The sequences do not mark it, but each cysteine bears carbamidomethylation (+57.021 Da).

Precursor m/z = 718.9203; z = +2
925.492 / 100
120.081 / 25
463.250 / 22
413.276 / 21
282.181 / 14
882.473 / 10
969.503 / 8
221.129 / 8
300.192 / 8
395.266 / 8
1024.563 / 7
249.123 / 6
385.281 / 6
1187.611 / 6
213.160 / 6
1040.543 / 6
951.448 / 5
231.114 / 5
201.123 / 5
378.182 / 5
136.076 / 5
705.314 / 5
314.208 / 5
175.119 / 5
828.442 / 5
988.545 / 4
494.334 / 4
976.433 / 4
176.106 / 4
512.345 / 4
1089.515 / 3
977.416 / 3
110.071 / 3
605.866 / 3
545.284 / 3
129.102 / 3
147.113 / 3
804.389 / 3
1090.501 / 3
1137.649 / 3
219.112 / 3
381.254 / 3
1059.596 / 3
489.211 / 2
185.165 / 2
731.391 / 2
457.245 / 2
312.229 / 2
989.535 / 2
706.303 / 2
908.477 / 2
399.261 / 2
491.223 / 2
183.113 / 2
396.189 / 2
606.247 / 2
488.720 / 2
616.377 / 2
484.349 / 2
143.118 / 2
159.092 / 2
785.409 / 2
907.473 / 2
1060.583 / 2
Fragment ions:
175.119,y_1
183.113,b_2-H2O
185.165,internal-VL-CO
201.123,b_2
213.160,internal-VL
282.181,b_3-H2O
300.192,b_3
312.229,internal-VLV
314.208,internal-TVL
385.281,a_4
395.266,b_4-H2O
413.276,b_4
463.250,y_8++
484.349,a_5
494.334,b_5-H2O
512.345,b_5
545.284,y_4
731.391,y_6
828.442,y_7
925.492,y_8
1024.563,y_9
1137.649,y_10
Proposed peptide: VTVLVPPSVPLCR [near certain, 99%]
Modified residues: only the fixed ones
Elemental formula: C65H113N17O17S
Theoretical neutral mass: 1435.8221 Da
Precursor error: +2.7 ppm
Precursor neutral mass: 1435.826 Da
Order not shown by the fragments: V1-T2, S8-V9, P10-C12

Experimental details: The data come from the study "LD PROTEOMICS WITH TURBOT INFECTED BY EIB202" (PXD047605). The specimen is from Scophthalmus maximus. Experimental condition: material: liver lipid droplets; time: 48 hours post-injection; treatment: PBS injection (control). Digest: trypsin. Measured on Q Exactive HF (HCD).